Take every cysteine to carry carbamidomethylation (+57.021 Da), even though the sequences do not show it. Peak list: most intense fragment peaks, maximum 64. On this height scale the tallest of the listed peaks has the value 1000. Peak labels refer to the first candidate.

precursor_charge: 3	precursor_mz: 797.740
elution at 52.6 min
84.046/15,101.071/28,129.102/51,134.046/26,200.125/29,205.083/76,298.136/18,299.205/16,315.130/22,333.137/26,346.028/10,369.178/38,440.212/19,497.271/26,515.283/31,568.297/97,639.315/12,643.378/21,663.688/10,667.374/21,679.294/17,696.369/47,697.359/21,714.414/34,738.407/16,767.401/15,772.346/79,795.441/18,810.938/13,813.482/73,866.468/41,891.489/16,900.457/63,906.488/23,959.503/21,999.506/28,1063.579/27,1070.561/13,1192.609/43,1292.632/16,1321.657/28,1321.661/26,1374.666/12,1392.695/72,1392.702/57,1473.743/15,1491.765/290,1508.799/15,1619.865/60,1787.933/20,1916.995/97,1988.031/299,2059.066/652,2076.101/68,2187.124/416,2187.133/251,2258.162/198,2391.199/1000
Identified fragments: 134.046 -> y1; 205.083 -> y2; 333.137 -> y3; 772.346 -> y8; 999.506 -> y10; 299.205 -> b3; 515.283 -> b5; 643.378 -> b6; 714.414 -> b7; 813.482 -> b8; 1063.579 -> b10; 1192.609 -> b11; 1321.661 -> b12; 1392.702 -> b13; 1491.765 -> b14; 1619.865 -> b15; 1916.995 -> b18; 1988.031 -> b19; 2059.066 -> b20; 2187.133 -> b21; 2258.162 -> b22; 315.130 -> y3-H2O; 497.271 -> b5-H2O; 1473.743 -> b14-H2O; 2391.199 -> precursor; 369.178 -> internal PAEA; 440.212 -> internal PAEAA; 84.046 -> Imm-E-H2O; 101.071 -> Imm-Q
Call: AKVTDKAVSYEEAVKPAEAAQAD [99%]
Elemental formula: C103H167N27O38
Theoretical neutral mass: 2390.1965 Da
Explained intensity: 75%
Cleavages seen: 16 of 22
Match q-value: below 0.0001
From protein: Trigger factor (tig, C3JYK1)
Observed mass: 2390.198 Da

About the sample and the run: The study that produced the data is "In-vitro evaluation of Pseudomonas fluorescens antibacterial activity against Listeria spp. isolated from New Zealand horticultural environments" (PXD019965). Sampled organism(s): Pseudomonas fluorescens. Experimental condition: material: cells; medium: BHI broth; time: 24 h growth; extract: whole-cell lysate, tryptic digest. Digestion enzyme: trypsin. The data come from TripleTOF 6600.